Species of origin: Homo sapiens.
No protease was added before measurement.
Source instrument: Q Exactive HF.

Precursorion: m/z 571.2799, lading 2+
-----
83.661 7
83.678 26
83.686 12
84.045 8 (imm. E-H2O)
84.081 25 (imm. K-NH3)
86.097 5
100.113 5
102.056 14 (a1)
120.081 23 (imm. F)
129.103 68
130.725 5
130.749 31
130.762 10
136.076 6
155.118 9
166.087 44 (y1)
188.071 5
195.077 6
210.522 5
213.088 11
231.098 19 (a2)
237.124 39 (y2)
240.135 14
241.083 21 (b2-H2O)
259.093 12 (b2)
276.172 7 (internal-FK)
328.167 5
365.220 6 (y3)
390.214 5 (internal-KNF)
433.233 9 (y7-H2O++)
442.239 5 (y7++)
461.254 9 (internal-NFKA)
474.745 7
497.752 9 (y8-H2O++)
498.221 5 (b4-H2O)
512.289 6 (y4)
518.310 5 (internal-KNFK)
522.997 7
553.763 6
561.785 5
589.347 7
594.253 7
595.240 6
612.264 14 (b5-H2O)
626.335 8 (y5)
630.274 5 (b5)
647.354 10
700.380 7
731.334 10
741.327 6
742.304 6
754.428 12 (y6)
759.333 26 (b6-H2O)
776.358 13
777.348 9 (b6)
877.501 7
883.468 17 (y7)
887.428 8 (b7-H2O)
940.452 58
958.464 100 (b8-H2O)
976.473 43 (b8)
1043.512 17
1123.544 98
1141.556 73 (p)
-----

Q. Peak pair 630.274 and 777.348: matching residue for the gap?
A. Observed 147.074, residue mass 147.068, matched to phenylalanine (F).

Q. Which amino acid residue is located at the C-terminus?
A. Phenylalanine, F.

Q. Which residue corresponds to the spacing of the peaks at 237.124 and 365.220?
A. The match is lysine (K): gap 128.096, residue mass 128.095.

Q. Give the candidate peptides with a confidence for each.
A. EEEKNFKAF
How sure: confident

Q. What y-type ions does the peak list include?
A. y1, y2, y3, y4, y5, y6 and y7.

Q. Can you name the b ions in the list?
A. b2, b5, b6 and b8.

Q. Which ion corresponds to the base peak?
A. You are looking at b8-H2O at m/z 958.464, which corresponds to the first 8 residues (EEEKNFKA), charge 1+ after loss of water.